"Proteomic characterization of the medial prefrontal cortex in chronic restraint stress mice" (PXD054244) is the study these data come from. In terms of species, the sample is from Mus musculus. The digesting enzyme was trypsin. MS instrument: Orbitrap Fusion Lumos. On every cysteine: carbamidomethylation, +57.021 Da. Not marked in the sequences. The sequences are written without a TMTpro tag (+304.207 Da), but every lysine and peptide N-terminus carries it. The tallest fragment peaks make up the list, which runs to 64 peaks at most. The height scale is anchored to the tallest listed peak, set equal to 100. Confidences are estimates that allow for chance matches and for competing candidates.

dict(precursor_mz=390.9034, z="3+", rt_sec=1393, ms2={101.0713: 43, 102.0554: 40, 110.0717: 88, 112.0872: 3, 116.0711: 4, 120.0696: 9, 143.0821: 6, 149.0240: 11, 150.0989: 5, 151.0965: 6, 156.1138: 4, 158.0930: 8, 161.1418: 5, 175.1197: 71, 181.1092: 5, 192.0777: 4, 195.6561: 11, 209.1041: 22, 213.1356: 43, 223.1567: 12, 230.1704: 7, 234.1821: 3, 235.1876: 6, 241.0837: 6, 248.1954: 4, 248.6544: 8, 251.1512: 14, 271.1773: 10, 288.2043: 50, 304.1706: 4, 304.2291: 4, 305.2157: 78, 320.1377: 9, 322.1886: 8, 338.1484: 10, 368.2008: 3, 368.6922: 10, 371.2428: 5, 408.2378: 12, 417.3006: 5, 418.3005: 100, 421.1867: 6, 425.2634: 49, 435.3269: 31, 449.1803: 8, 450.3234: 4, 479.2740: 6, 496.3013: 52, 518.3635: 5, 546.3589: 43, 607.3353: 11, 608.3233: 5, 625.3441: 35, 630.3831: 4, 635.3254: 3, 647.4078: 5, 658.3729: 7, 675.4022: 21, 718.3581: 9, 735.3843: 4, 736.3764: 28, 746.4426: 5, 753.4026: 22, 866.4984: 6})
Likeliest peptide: LQEAHLR
Est. probability: 99%
Calculated monoisotopic mass: 1169.6841 Da
Precursor error: +3.6 ppm
Intensity explained: 84%
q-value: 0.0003
Protein match: Sodium-dependent proline transporter (Slc6a7, Q6PGE7)
Taxon: Mus musculus
Neutral mass: 1169.688 Da
Ion assignments:
101.0713	immonium Q
102.0554	immonium E
110.0717	immonium H
112.0872	immonium R-NH3
158.0930	y1-NH3
175.1197	y1
181.1092	int AH-CO
209.1041	int AH
213.1356	y3++
223.1567	int HL-CO
248.6544	y4++
251.1512	int HL
271.1773	y2-NH3
288.2043	y2
304.1706	y5-H2O++
305.2157	whole tag
320.1377	int EAH-H2O
322.1886	int AHL
338.1484	int EAH
368.2008	y6-H2O++
368.6922	y6-NH3++
408.2378	y3-NH3
418.3005	b1
425.2634	y3
479.2740	y4-NH3
496.3013	y4
518.3635	a2
546.3589	b2
607.3353	y5-H2O
608.3233	y5-NH3
625.3441	y5
647.4078	a3
658.3729	b3-NH3
675.4022	b3
736.3764	y6-NH3
746.4426	b4
753.4026	y6